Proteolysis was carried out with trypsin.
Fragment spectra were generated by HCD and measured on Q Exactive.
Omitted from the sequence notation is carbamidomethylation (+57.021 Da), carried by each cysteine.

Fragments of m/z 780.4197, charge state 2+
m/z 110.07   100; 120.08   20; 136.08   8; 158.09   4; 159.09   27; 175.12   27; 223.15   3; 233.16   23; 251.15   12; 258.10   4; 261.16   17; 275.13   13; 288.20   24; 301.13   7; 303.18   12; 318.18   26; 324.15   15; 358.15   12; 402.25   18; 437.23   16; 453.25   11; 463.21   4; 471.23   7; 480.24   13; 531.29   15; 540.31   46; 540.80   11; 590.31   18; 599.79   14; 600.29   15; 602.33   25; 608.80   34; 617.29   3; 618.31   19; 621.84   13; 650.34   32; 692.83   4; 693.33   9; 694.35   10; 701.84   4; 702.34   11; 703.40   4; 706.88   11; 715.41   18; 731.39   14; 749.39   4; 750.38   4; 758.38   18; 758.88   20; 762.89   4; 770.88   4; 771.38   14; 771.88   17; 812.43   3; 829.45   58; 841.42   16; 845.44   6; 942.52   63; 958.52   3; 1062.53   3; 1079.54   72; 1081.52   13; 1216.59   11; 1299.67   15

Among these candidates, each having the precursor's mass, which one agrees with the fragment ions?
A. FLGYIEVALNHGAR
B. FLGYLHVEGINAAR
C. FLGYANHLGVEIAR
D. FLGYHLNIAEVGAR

FLGYHLNIAEVGAR (D).

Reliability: confident, 99%
Identified fragments:
110.07  immonium H
120.08  immonium F
136.08  immonium Y
158.09  y1-NH3
175.12  y1
223.15  int(HL-CO)
233.16  a2
251.15  int(HL)
261.16  b2
301.13  int(YH)
303.18  y3
318.18  b3
358.15  int(GYH)
402.25  y4
471.23  int(LGYH)
531.29  y5
540.31  y10++
590.31  a5
600.29  b5-H2O
602.33  y6
618.31  b5
621.84  y11++
650.34  y12++
703.40  a6
706.88  y13++
715.41  y7
731.39  b6
812.43  y8-NH3
829.45  y8
845.44  b7
942.52  y9
958.52  b8
1299.67  y12